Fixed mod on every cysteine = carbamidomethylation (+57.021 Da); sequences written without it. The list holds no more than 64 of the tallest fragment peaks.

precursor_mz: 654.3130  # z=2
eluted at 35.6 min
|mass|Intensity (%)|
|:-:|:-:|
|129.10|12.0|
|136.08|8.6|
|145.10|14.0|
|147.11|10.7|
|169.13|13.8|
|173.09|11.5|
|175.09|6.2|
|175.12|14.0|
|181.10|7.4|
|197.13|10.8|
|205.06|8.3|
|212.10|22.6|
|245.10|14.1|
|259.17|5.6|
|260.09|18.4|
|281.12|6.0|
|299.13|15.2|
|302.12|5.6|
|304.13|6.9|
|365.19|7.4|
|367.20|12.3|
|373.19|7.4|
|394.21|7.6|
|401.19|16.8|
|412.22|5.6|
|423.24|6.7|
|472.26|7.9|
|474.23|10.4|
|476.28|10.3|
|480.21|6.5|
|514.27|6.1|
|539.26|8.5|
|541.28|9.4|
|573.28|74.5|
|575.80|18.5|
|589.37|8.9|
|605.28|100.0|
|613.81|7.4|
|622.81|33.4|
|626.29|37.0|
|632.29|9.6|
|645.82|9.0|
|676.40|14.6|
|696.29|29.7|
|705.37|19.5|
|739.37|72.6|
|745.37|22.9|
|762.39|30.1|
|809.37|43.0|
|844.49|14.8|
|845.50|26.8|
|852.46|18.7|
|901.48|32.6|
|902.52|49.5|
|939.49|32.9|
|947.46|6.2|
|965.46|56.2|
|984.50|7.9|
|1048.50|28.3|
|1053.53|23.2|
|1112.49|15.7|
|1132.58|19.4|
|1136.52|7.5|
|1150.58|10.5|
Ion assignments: y1 (175.12) | y4 (476.28) | y5 (589.37) | y6 (676.40) | y8 (844.49) | b3 (260.09)
Best candidate: SDGM(+15.99)GPASLSLTR (75%)

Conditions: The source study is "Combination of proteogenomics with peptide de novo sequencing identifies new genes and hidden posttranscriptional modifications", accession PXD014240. Biological source: Sordaria macrospora. Proteolytic enzyme: trypsin.